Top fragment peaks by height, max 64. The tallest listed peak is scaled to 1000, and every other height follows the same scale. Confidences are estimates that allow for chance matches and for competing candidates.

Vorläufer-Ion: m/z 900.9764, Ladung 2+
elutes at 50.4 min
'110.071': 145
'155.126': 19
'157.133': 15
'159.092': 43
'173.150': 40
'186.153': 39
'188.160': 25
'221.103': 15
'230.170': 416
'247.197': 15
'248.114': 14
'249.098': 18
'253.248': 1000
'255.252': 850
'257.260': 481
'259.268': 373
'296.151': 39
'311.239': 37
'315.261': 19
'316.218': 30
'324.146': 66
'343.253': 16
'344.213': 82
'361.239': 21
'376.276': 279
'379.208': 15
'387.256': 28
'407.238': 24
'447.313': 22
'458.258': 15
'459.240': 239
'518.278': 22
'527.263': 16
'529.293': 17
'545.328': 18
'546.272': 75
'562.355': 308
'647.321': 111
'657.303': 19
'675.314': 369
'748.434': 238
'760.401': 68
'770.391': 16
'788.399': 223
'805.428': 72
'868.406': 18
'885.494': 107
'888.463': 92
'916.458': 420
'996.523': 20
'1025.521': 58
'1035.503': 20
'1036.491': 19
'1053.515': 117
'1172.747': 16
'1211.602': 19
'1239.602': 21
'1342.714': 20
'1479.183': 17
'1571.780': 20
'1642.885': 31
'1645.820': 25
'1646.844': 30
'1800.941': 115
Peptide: [+229.1629]-NDSELQHWWK[+229.1629] (very high, 99%)
Formula: C77[13C]8H123N19[15N]2O22
Mass error: +1.2 ppm
Share of listed intensity explained: 52%
Bond coverage: 9 of 9
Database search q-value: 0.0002
Residues whose order the peaks leave open: none
Ion assignments: imm H (110.071), imm W (159.092), intact tag (230.170), a1 (316.218), b1 (344.213), y1 (376.276), int(LQH) (379.208), b2 (459.240), a3 (518.278), b7++ (527.263), y2-NH3 (545.328), b3 (546.272), y2 (562.355), a4 (647.321), b4-H2O (657.303), b4 (675.314), y3 (748.434), a5 (760.401), b5-H2O (770.391), b5 (788.399), y4 (885.494), a6 (888.463), b6 (916.458), y5-NH3 (996.523), a7 (1025.521), b7-H2O (1035.503), b7-NH3 (1036.491), b7 (1053.515), a8 (1211.602), b8 (1239.602), y8 (1342.714), parent (1800.941)

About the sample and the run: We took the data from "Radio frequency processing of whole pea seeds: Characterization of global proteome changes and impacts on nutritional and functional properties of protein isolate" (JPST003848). The sample comes from Lathyrus oleraceus subsp. oleraceus. The sample: material: seed protein isolate. The protein sample was treated with trypsin for digestion. Measured on Q Exactive.